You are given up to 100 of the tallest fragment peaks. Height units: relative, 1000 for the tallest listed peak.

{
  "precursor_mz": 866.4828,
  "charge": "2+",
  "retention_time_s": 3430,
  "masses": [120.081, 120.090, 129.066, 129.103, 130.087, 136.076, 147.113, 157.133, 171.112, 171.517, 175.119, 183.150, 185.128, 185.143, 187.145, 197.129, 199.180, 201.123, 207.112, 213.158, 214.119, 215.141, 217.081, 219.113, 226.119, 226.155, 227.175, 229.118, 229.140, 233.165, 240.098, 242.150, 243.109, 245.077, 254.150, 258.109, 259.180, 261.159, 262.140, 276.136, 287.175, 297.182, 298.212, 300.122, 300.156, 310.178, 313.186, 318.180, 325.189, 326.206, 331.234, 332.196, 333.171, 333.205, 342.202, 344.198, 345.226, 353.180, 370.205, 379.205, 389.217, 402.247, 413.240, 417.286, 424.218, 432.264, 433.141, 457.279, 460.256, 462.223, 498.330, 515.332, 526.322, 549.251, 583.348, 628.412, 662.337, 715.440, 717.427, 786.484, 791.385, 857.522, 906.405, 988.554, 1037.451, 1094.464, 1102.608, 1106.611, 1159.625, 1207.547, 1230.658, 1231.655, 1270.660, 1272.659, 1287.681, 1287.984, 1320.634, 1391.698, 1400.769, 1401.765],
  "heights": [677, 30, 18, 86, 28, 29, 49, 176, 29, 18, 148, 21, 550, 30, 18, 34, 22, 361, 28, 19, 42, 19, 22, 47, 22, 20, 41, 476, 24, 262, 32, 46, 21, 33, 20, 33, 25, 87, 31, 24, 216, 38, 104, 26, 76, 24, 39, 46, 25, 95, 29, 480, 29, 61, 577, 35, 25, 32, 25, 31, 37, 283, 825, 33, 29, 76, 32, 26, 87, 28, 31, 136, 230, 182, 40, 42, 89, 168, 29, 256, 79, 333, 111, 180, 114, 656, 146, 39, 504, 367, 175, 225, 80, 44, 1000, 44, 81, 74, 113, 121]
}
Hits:
1. IAFIGAGNMAASLIGGLR [near certain]
Modifications: none
Formula: C77H130N22O21S
Precursor error: +0.5 ppm
Matched intensity: 53%
Backbone bonds with an ion: 15 of 17
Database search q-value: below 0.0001
Observed mass: 1730.951 Da
Peak assignments: 1287.681 (y14), 120.081 (Imm-F), 185.128 (b2), 1159.625 (y12), 332.196 (b3), 201.123 (internal SL), 857.522 (y9), 402.247 (y4), 233.165 (internal FI-CO), 786.484 (y8), 1231.655 (y13 13C), 988.554 (y10), 157.133 (a2), 1230.658 (y13), 715.440 (y7), 175.119 (y1), 1102.608 (y11), 515.332 (y5), 1401.765 (y15 13C), 1400.769 (y15), 261.159 (internal FI), 1270.660 (y14-NH3), 219.113 (internal AF), 318.180 (internal FIG), 242.150 (internal IGA), 628.412 (y6), 227.175 (internal LI), 389.217 (internal AFIG), 171.112 (internal IG), 345.226 (y3), 199.180 (internal LI-CO), 243.109 (internal AGN), 129.066 (internal GA)

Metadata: enzyme=trypsin. Instrument = Q Exactive.